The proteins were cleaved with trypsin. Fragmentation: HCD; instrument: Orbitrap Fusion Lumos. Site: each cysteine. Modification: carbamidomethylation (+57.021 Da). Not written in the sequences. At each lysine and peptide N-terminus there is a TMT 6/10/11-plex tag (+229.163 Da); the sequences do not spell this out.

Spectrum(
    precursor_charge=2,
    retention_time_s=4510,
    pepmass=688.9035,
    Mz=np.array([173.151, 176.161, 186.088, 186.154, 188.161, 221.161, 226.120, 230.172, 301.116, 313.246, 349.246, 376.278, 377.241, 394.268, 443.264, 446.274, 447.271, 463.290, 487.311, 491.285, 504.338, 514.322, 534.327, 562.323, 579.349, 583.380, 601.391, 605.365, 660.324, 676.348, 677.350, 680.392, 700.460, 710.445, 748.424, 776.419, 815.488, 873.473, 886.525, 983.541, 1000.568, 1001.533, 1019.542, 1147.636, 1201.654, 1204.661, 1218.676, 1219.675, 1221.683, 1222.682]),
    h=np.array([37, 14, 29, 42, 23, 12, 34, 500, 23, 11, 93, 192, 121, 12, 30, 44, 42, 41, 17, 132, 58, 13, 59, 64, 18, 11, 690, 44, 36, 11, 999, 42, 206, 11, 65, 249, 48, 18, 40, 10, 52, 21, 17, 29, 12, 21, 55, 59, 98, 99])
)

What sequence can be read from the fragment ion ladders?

The 2+ precursor at m/z 688.9035 corresponds to a neutral mass of 1375.792 Da.

y series read C-terminus first; origin at water plus a proton (19.018):
y1 376.278: +357.260 = K(+229.16)
y2 504.338: +128.060 = Q
y3 601.391: +97.053 = P
y4 700.460: +99.069 = V
y5 815.488: +115.028 = D
y6 886.525: +71.037 = A
y7 1000.568: +114.043 = N
What is left from the last y ion to MH+: 376.23 = F with the terminal +229.16

Reading the b ions from the N-terminus, with a proton (1.007) as the start:
b1 377.241: +376.234 = F with the terminal +229.16
b2 491.285: +114.044 = N
b3 562.323: +71.038 = A
b4 677.350: +115.027 = D
b5 776.419: +99.069 = V
b6 873.473: +97.054 = P
b7 1001.533: +128.060 = Q
Beyond the last b ion, up to the whole peptide (MH+, less water): 357.26 = K(+229.16)

The matched peptide reads FNADVPQK and has a calculated mass of 1375.787 Da.

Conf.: confident
Assigned peaks:
376.278  y1 +K
504.338  y2 +Q
601.391  y3 +P
700.460  y4 +V
815.488  y5 +D
886.525  y6 +A
1000.568  y7 +N
377.241  b1 +F
491.285  b2 +N
562.323  b3 +A
677.350  b4 +D
776.419  b5 +V
873.473  b6 +P
1001.533  b7 +Q
487.311  y2-17
583.380  y3-18
983.541  y7-17
660.324  b4-17
349.246  a1
463.290  a2
534.327  a3
748.424  a5
680.392  precursor-17^2
186.088  int. NA
226.120  int. PQ
301.116  int. NAD
230.172  cleaved tag